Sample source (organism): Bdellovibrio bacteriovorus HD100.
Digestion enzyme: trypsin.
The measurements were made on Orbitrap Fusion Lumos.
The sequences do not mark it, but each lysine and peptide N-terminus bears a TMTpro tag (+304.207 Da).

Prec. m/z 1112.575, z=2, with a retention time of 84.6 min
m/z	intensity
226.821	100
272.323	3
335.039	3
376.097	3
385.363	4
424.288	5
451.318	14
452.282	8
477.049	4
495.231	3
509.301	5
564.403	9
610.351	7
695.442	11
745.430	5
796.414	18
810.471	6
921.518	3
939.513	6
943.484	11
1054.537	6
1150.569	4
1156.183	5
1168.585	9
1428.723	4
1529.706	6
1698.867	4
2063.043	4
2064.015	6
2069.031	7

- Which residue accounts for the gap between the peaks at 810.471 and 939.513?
  The two peaks differ by 129.042; this matches glutamate (E), residue mass 129.043.

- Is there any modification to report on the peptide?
  Nope.

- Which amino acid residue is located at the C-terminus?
  Lysine (K)

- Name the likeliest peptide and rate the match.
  {"FGTADFINDEDMLK": "near certain, 99%"}

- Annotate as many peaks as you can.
  a1	424.288
y1	451.318
b1	452.282
b2	509.301
y2	564.403
b3	610.351
y3	695.442
b5	796.414
y4	810.471
y5	939.513
b6	943.484
y6	1054.537
y7-18	1150.569
y7	1168.585
y9	1428.723
b11	1529.706

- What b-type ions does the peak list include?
  b1, b2, b3, b5, b6 and b11.

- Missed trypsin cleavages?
  Zero missed sites.

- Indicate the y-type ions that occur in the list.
  y1, y2, y3, y4, y5, y6, y7 and y9.